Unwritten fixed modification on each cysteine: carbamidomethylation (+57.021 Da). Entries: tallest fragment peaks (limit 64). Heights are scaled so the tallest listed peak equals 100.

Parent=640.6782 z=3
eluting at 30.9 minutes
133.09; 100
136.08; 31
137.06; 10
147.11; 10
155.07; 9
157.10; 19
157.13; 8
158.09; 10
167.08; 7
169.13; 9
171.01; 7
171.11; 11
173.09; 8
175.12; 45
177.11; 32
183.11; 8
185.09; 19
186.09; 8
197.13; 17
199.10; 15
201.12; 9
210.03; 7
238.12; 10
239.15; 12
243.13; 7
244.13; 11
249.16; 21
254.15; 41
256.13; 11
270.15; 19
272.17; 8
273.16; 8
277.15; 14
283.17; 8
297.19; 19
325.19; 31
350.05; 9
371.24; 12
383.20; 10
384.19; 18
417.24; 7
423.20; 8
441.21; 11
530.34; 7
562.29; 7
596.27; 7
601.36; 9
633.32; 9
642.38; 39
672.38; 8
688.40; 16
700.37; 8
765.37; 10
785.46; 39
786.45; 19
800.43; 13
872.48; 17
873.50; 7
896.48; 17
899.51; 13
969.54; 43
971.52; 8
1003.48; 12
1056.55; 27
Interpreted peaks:
m/z 158.09: y1-NH3
m/z 169.13: a2
m/z 175.12: y1
m/z 186.09: internal GGA
m/z 197.13: b2
m/z 238.12: internal PTG-H2O
m/z 244.13: internal GVS
m/z 254.15: b3
m/z 256.13: internal PTG
m/z 270.15: internal APT
m/z 297.19: a4
m/z 325.19: b4
m/z 417.24: y3
m/z 441.21: internal PTGQG
m/z 562.29: b7-H2O
m/z 601.36: y5
m/z 688.40: y6
m/z 765.37: b9
m/z 785.46: y7
m/z 872.48: y8
m/z 969.54: y9
m/z 1056.55: y10
Proposed peptides:
#1 [Delta:H(2)C(2)]-LGGAPTGQGVSPSPSAILER - 90%
Modified residues: an acetaldehyde adduct on the N-terminus; Precursor error: +0.8 ppm; Cleavages seen: 12 of 19; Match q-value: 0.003; From protein: SRC kinase signaling inhibitor 1 (Srcin1, Q9QWI6); Location: 420-439; Organism: Mus musculus; Precursor neutral mass: 1919.013 Da; Stretches of unproven order: L1-G2, P5-G9, A16-I17, L18-E19

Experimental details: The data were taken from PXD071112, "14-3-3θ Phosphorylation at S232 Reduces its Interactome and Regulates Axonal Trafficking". Origin (species): Mus musculus. Sample conditions: material: cerebral cortex; genotype: 14-3-3θ S232A knock-in; sex: female; time: 3 months of age; extract: anti-14-3-3θ immunoprecipitation. Peptides were generated by digestion with trypsin. The peptide ions were fragmented by HCD; the mass spectrometer was LTQ Orbitrap Velos.